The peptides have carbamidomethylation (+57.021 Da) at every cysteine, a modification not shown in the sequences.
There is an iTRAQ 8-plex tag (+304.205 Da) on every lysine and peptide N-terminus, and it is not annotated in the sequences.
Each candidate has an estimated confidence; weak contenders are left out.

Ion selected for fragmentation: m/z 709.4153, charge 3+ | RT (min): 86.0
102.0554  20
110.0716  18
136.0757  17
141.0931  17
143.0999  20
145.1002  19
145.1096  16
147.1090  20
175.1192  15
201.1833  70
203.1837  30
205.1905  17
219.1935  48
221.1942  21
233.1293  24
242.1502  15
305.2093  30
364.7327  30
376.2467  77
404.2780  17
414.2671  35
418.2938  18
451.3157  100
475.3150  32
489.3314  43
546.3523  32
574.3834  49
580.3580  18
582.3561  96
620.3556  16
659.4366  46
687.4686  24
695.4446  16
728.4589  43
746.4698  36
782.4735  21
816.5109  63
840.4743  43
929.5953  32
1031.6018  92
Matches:
1. AIGLSVADLAESIMK [0.99]
PTMs: only the fixed ones
Molecular formula: C80[13C]14H164N22[15N]2O28S
Explained intensity: 47%
Backbone bonds with an ion: 10 of 14
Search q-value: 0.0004
From protein: L-lactate dehydrogenase A chain (LDHA, P00338)
Taxon: Homo sapiens
Neutral mass: 2125.224 Da
Stretches of unproven order: V6-D8, L9-E11
Fragment ions: 102.06 -> immonium E, 305.21 -> intact tag, 376.25 -> b1, 451.32 -> y1, 489.33 -> b2, 546.35 -> b3, 582.36 -> y2, 659.44 -> b4, 695.44 -> y3, 728.46 -> b5-H2O, 746.47 -> b5, 782.47 -> y4, 1031.60 -> b8

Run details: Biological source: Homo sapiens. Conditions of this sample: material: uterosacral ligament connective tissue. Cleaved with trypsin. Instrument of acquisition: Q Exactive.